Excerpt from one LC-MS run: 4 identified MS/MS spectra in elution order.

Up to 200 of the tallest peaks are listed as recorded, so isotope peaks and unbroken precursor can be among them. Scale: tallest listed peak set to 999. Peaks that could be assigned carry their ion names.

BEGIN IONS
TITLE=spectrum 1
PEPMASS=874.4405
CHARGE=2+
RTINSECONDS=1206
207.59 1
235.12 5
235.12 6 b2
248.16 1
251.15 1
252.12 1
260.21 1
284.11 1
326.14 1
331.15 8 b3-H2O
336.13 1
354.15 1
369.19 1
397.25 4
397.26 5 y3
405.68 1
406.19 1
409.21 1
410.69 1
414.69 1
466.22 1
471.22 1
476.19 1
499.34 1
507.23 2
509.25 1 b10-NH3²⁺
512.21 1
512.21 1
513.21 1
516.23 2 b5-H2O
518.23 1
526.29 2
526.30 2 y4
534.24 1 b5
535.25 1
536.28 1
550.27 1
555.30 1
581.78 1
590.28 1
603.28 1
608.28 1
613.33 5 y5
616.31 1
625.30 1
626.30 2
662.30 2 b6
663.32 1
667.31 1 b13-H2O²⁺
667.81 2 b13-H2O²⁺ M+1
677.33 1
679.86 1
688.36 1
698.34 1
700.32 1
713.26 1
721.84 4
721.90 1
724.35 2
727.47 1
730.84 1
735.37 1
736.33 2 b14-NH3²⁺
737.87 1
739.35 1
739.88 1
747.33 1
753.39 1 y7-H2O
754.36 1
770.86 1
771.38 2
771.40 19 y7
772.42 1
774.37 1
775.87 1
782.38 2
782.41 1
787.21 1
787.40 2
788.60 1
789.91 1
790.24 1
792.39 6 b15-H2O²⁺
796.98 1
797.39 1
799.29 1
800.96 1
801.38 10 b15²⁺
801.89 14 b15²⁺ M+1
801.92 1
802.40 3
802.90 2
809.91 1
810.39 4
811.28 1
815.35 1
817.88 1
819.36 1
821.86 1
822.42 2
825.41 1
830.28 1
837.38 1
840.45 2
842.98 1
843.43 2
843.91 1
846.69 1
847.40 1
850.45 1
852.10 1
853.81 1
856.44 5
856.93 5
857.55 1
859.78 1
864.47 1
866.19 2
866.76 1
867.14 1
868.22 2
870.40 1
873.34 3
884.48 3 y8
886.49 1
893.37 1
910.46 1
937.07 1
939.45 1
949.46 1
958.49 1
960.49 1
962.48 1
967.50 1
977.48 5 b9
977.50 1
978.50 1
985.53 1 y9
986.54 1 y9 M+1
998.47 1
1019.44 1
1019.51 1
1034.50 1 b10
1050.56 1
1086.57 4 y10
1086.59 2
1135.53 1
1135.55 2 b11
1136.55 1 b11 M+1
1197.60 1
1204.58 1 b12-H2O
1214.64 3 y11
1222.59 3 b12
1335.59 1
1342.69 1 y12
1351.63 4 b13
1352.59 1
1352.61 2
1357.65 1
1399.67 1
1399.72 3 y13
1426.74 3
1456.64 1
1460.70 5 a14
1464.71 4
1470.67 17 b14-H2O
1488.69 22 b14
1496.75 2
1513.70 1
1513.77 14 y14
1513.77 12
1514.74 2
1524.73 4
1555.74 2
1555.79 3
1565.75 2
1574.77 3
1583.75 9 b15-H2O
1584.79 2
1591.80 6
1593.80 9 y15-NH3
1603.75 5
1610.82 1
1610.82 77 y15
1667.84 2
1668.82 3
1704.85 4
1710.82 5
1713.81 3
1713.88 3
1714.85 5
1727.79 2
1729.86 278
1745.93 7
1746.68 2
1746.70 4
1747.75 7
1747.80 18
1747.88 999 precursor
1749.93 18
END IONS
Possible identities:
* HPNGQQTTIGTSEHLK: 0.90
Formula: C73H118N24O26 | Backbone bonds with an ion: 15 of 15 | Order not fixed by the main ion series: none

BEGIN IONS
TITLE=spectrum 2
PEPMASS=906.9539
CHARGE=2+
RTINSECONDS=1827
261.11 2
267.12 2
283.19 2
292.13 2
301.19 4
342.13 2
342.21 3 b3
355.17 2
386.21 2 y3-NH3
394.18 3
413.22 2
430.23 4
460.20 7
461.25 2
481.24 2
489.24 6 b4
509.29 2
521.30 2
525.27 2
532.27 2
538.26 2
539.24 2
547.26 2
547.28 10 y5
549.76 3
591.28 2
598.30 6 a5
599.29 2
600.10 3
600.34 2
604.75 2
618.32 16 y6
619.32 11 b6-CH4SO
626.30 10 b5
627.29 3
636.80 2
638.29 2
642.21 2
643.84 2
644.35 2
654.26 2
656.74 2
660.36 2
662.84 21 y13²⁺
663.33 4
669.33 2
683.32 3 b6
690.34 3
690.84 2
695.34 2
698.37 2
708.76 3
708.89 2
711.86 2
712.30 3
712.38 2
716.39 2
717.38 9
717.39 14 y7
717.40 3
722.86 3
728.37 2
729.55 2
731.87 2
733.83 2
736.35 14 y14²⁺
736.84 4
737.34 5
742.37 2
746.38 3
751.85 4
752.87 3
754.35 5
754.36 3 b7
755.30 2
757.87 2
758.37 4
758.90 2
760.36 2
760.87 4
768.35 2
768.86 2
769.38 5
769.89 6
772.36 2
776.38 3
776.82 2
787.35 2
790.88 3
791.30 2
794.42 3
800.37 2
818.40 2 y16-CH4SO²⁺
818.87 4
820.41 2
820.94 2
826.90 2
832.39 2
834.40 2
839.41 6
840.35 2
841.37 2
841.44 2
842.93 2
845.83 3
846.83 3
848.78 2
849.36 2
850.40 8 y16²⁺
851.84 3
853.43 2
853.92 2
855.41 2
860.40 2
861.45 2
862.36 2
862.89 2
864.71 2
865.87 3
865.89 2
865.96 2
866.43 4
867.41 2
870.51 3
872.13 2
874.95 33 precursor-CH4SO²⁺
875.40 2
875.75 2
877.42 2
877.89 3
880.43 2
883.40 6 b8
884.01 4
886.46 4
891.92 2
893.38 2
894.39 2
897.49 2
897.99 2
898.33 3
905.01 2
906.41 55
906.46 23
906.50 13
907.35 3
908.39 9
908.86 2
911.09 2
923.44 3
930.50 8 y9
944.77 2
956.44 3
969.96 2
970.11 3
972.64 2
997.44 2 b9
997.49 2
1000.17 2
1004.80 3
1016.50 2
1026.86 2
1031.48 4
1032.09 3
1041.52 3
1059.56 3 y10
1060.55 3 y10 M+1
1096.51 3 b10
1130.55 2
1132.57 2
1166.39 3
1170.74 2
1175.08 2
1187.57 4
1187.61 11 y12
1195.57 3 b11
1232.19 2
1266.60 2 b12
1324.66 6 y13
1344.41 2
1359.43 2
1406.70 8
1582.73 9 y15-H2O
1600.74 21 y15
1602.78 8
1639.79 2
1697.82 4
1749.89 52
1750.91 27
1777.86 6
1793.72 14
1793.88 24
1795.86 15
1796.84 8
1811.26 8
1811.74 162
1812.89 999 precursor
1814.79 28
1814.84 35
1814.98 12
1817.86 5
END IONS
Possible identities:
* LVEM(ox)HGAENVVASGLDR: 0.90
Formula: C75H125N23O27S | Backbone bonds with an ion: 12 of 16 | Order not fixed by the main ion series: S13-R17

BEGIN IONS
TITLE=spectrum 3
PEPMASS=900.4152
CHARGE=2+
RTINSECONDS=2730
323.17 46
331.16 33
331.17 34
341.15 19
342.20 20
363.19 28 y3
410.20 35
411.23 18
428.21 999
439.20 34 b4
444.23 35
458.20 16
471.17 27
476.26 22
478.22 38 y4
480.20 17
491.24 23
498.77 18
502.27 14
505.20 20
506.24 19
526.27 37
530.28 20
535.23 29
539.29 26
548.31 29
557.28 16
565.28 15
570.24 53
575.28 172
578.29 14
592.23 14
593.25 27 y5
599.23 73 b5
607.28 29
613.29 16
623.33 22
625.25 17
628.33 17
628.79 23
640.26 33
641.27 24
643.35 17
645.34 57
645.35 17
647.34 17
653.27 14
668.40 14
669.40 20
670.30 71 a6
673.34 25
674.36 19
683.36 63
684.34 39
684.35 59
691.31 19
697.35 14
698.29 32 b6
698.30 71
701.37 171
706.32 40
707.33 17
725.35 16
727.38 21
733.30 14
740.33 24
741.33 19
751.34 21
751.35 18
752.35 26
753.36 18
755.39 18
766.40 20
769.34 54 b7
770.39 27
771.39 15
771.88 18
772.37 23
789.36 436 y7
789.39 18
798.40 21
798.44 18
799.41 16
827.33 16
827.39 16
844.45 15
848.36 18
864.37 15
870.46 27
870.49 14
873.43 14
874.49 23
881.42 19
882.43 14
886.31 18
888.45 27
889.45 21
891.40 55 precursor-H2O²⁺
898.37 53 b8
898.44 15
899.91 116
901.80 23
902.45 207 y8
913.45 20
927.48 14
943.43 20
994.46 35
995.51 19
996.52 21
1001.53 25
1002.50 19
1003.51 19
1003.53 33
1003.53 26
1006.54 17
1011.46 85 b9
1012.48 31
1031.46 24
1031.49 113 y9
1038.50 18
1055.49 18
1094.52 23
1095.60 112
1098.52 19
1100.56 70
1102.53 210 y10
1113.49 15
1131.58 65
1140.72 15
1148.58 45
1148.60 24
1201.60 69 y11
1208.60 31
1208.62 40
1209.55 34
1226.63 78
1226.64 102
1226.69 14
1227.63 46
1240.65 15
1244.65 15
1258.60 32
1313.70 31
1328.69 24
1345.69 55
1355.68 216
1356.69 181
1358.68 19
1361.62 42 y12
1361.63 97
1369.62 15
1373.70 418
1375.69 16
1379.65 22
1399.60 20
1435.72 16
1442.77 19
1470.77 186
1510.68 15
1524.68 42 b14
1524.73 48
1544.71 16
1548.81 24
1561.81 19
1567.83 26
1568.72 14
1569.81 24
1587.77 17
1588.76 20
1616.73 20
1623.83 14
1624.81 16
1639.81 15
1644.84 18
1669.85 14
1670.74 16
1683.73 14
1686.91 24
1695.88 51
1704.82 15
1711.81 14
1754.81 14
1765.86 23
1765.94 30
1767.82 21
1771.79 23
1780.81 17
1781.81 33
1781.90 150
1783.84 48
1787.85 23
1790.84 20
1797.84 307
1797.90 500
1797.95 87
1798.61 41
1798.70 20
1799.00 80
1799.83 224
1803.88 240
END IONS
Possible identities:
* GAFYC(cam)VAELPVDDSEK: 0.99
Formula: C79H118N18O28S | Backbone bonds with an ion: 10 of 15 | Order not fixed by the main ion series: G1-Y4, P10-V11, E15-K16

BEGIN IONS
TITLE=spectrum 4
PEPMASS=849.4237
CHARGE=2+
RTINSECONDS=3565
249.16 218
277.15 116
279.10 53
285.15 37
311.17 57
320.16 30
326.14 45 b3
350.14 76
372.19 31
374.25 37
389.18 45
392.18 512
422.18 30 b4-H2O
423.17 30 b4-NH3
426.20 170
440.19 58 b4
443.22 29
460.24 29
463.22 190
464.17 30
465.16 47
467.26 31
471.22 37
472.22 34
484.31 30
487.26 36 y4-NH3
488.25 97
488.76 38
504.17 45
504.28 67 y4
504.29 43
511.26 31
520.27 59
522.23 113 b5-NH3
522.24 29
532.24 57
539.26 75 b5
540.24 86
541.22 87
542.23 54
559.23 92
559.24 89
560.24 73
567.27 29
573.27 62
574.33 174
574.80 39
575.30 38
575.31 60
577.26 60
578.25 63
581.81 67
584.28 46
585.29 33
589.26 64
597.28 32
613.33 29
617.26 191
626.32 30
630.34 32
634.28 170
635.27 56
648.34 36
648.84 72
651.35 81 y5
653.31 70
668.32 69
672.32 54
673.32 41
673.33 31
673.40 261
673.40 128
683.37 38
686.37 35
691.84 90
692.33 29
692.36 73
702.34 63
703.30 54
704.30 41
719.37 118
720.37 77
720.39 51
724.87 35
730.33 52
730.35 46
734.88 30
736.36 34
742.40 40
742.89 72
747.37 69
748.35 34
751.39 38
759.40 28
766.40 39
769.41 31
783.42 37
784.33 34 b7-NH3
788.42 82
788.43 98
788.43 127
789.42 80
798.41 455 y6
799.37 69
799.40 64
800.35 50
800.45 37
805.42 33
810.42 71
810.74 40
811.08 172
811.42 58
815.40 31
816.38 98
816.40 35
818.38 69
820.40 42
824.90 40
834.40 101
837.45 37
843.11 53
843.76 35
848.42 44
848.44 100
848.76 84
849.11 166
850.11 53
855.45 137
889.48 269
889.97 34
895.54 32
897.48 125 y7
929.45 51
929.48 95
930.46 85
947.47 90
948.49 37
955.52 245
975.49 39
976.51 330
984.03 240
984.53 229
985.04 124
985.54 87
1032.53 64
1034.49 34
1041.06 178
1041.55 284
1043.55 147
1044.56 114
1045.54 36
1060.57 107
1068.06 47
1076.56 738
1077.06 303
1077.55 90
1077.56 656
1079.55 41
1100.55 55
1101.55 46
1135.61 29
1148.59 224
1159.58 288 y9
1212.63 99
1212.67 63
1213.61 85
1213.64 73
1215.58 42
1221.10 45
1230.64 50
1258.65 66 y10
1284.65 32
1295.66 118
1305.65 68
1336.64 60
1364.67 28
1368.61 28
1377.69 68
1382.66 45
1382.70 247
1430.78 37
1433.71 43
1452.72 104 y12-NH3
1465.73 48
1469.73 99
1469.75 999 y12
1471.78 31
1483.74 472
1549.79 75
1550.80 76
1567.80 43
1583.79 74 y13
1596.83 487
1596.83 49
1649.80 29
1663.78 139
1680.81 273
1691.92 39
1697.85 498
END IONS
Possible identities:
* NNPNVDFVFFSLER: 0.99
Formula: C78H112N20O23 | Backbone bonds with an ion: 9 of 13 | Species: Chryseobacterium nematophagum | Order not fixed by the main ion series: D6-F7, S11-R14
Probable co-eluting peptide: IYDANGLSLLTSFATSTDVAEAKR [z=3] - b2 277.15, y3 374.25, b3 392.18, b4 463.22, y5 574.33, b5 577.26, b6 634.28, y6 673.40, b7 747.37, y7 788.43, b8 834.40, y8 889.48, y9 976.51, b10 1060.57, y10 1077.56, y11 1148.59, y12 1295.66, y13 1382.70, y14 1483.74, b15 1567.80, y15 1596.83

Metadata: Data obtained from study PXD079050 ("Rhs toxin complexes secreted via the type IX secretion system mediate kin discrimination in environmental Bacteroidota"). The sample analysed here came from Chryseobacterium nematophagum. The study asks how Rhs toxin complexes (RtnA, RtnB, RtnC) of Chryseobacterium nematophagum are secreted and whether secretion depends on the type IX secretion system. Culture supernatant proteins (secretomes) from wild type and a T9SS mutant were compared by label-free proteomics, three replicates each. The sample: material: culture supernatant (secreted proteins); time: overnight culture; extract: TCA precipitation. Protein digestion was performed with trypsin. Analysis was carried out on timsTOF HT.